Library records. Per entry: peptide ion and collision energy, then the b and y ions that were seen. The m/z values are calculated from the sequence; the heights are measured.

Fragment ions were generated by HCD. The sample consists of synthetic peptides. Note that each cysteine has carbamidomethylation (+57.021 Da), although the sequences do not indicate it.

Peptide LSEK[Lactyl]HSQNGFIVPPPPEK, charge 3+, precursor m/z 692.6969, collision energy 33
147.113 / 0.26 = y1
201.123 / 0.18 = b2
330.166 / 0.09 = b3
332.687 / 0.16 = y6^2
373.208 / 0.12 = y3
470.261 / 0.50 = y4
527.252 / 0.17 = b9^2
567.314 / 0.40 = y5
664.366 / 1.00 = y6
763.435 / 0.09 = y7
1053.496 / 0.07 = b9
1200.564 / 0.24 = b10

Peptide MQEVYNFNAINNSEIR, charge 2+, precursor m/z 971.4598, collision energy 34
175.119 / 0.27 = y1
260.106 / 0.82 = b2
288.203 / 0.22 = y2
389.149 / 0.89 = b3
417.246 / 0.06 = y3
488.217 / 0.16 = b4
504.278 / 0.09 = y4
618.321 / 0.10 = y5
651.281 / 0.02 = b5
732.363 / 0.48 = y6
765.324 / 0.03 = b6
845.448 / 0.36 = y7
916.485 / 0.38 = y8
1030.528 / 0.69 = y9
1177.596 / 0.57 = y10
1291.639 / 0.75 = y11
1454.702 / 1.00 = y12
1553.771 / 0.27 = y13
1682.813 / 0.20 = y14

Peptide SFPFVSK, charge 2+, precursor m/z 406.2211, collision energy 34
147.113 / 0.43 = y1
234.145 / 1.00 = y2
235.108 / 0.19 = b2
289.171 / 0.31 = y5^2
333.213 / 0.68 = y3
480.282 / 0.75 = y4
577.334 / 0.75 = y5

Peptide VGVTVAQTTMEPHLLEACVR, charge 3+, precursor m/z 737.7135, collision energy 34
157.097 / 0.16 = b2
175.119 / 0.26 = y1
256.166 / 0.09 = b3
357.213 / 0.21 = b4
434.218 / 0.05 = y3
456.282 / 0.02 = b5
499.266 / 0.08 = y8^2
505.255 / 0.15 = y4
547.792 / 0.28 = y9^2
634.298 / 0.16 = y5
677.834 / 0.06 = y11^2
728.358 / 0.14 = y12^2
747.382 / 0.29 = y6
778.882 / 0.16 = y13^2
842.911 / 0.05 = y14^2
860.466 / 0.24 = y7
878.429 / 0.20 = y15^2
927.964 / 0.07 = y16^2
978.487 / 0.04 = y17^2
997.525 / 0.10 = y8
1094.578 / 1.00 = y9
1223.620 / 0.20 = y10
1354.661 / 0.19 = y11
1455.708 / 0.11 = y12
1556.756 / 0.10 = y13

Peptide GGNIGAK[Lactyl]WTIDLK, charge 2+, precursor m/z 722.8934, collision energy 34
115.050 / 0.12 = b2
147.113 / 0.52 = y1
229.093 / 0.95 = b3
260.197 / 0.41 = y2
342.177 / 0.21 = b4
375.224 / 0.27 = y3
488.308 / 0.11 = y4
589.356 / 0.32 = y5
775.435 / 0.41 = y6
975.551 / 0.28 = y7
1046.588 / 0.13 = y8
1103.609 / 1.00 = y9

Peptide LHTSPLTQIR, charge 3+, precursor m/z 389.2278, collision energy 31
175.119 / 1.00 = y1
220.119 / 0.12 = b4^2
251.150 / 0.35 = b2
268.645 / 0.01 = b5^2
288.203 / 0.17 = y2
325.187 / 0.01 = b6^2
352.198 / 0.04 = b3
364.227 / 0.03 = y6^2
375.711 / 0.02 = b7^2
416.262 / 0.23 = y3
439.230 / 0.24 = b4
517.309 / 0.82 = y4
536.283 / 0.11 = b5
630.393 / 0.03 = y5
649.367 / 0.12 = b6
750.414 / 0.01 = b7

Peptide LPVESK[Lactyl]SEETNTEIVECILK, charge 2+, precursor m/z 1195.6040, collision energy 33
147.113 / 0.31 = y1
211.144 / 1.00 = b2
260.197 / 0.40 = y2
310.213 / 0.34 = b3
373.281 / 0.14 = y3
439.255 / 0.60 = b4
526.287 / 0.23 = b5
726.403 / 0.17 = b6
813.435 / 0.19 = b7
942.478 / 0.19 = b8
1071.520 / 0.17 = b9